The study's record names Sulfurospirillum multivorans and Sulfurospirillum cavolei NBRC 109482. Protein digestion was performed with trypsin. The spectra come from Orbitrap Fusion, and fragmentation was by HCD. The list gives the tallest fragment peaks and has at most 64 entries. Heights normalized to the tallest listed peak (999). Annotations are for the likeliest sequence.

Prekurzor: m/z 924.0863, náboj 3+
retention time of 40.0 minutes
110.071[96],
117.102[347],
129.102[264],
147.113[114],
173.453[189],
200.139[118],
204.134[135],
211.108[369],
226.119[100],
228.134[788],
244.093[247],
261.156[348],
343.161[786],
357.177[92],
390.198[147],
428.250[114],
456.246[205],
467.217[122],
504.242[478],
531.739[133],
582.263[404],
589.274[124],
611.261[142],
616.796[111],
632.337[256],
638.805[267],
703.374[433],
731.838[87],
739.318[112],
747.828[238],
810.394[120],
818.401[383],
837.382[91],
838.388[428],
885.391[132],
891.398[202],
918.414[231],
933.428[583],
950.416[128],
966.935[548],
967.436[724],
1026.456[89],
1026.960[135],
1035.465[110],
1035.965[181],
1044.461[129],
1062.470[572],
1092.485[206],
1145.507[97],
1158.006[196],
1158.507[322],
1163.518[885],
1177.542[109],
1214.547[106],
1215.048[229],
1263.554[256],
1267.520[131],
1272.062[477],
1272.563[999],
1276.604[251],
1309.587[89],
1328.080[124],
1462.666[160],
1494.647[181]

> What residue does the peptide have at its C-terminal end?
K, that is, lysine.

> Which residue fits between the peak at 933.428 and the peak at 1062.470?
That is a gap of 129.042, so it matches glutamate (E) (residue mass 129.043).

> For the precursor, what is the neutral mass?
Using (m/z − 1.00728) × 3, the mass is 2769.237 Da.

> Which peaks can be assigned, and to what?
m/z 147.113: y1 +K
m/z 204.134: y2 +G
m/z 261.156: y3 +G
m/z 390.198: y4 +E
m/z 504.242: y5 +N
m/z 632.337: y6 +K
m/z 703.374: y7 +A
m/z 818.401: y8 +D
m/z 933.428: y9 +D
m/z 467.217: y9^2
m/z 1062.470: y10 +E
m/z 531.739: y10^2
m/z 1163.518: y11 +T
m/z 582.263: y11^2
m/z 1276.604: y12 +L
m/z 638.805: y12^2
m/z 1462.666: y14 +GE
m/z 731.838: y14^2
m/z 918.414: y17^2 +QNM
m/z 966.935: y18^2 +P
m/z 1035.465: y19^2 +H
m/z 1092.485: y20^2 +N
m/z 1158.006: y21^2 +M
m/z 1214.547: y22^2 +L
m/z 1272.062: y23^2 +D
m/z 228.134: b2 +VQ
m/z 343.161: b3 +D
m/z 456.246: b4 +L
m/z 838.388: b7 +MNH
m/z 1177.542: b10 +PQN
m/z 589.274: b10^2
m/z 1494.647: b13 +MGE
m/z 747.828: b13^2
m/z 129.102: y1-H2O
m/z 1044.461: y10-H2O
m/z 1145.507: y11-H2O
m/z 1026.456: y19-H2O^2
m/z 1026.960: y19-NH3^2
m/z 1263.554: y23-NH3^2
m/z 211.108: b2-NH3
m/z 739.318: b13-NH3^2
m/z 200.139: a2
m/z 428.250: a4
m/z 810.394: a7
m/z 226.119: internal PQ
m/z 244.093: internal QD
m/z 357.177: internal QDL
m/z 110.071: imm(H)
m/z 967.436: y18^2 iso1
m/z 1035.965: y19^2 iso1
m/z 1158.507: y21^2 iso1
m/z 1215.048: y22^2 iso1
m/z 1272.563: y23^2 iso1

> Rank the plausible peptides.
VQDLMNHPQNMGELTEDDAKNEGGK (99%)